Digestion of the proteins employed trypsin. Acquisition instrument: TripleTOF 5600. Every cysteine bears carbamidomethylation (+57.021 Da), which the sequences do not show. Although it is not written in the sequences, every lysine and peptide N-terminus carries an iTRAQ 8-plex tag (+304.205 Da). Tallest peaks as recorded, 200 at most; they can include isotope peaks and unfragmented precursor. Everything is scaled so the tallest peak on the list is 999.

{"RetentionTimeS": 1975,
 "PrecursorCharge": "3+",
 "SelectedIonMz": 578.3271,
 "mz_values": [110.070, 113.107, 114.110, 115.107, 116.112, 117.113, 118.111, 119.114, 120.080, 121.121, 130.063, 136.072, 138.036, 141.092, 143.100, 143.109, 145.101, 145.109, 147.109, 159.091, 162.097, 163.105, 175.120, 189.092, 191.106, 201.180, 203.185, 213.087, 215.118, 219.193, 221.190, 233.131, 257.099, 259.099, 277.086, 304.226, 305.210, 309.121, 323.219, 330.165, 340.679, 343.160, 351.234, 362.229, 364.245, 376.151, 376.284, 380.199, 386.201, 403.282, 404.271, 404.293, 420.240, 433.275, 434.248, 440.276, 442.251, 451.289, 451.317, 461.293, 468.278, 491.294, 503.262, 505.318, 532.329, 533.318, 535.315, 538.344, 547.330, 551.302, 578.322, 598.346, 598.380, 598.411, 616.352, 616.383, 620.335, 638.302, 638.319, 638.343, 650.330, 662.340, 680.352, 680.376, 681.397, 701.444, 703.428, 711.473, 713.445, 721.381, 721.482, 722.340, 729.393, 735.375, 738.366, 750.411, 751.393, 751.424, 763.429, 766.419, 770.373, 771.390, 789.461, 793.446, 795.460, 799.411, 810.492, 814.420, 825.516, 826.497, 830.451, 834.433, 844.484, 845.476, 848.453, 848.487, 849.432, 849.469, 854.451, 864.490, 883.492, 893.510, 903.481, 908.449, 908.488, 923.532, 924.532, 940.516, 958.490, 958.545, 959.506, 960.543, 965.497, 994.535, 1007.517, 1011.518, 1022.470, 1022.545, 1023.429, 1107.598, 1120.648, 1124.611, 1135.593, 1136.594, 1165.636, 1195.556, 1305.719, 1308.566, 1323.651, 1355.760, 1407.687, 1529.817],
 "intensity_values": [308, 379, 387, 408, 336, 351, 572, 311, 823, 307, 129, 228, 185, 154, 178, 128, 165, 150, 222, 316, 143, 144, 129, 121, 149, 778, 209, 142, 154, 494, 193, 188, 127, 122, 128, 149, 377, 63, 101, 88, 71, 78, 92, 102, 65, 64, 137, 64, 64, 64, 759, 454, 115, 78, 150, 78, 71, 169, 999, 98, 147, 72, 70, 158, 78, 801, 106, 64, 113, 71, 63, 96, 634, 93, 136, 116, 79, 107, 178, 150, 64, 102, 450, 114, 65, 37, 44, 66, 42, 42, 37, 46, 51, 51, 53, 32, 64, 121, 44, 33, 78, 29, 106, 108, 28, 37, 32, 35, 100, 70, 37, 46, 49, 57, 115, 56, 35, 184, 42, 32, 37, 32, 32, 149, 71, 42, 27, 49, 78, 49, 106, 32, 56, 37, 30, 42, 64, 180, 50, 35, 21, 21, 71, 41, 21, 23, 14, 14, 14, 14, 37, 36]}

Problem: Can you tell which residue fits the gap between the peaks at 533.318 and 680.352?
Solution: With a residue mass of 147.035, methionine (M) with oxidation matches the gap of 147.034.

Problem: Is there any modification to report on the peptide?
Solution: Yes: oxidation on M3.

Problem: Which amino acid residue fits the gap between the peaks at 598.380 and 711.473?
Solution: The residue matching the gap of 113.093 is leucine or isoleucine (L/I), residue mass 113.084.

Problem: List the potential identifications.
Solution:
1) VEM(+15.99)IDNLFK (99%)

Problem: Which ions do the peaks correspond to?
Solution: [(113.107, "reporter"), (114.110, "reporter"), (115.107, "reporter"), (116.112, "reporter"), (117.113, "reporter"), (118.111, "reporter"), (119.114, "reporter"), (121.121, "reporter"), (305.210, "intact tag"), (343.160, "int. IDN"), (376.151, "int. M(+15.99)ID"), (376.284, "a1+"), (451.317, "y1+"), (505.318, "a2+"), (533.318, "b2+"), (598.380, "y2+"), (662.340, "b3-H2O+"), (680.352, "b3+"), (711.473, "y3+"), (793.446, "b4+"), (825.516, "y4+"), (908.488, "b5+"), (1107.598, "a7+"), (1135.593, "b7+"), (1136.594, "b7+ 13C")]

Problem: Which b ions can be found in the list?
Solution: b2, b3, b4, b5 and b7.

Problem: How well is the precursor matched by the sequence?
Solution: Expected m/z 578.3303; deviation -5.5 ppm.

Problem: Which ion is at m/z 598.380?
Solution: The identity of the m/z 598.380 peak is y2+: the last 2 residues (FK), charge 1+.

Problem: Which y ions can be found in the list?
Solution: y1, y2, y3 and y4.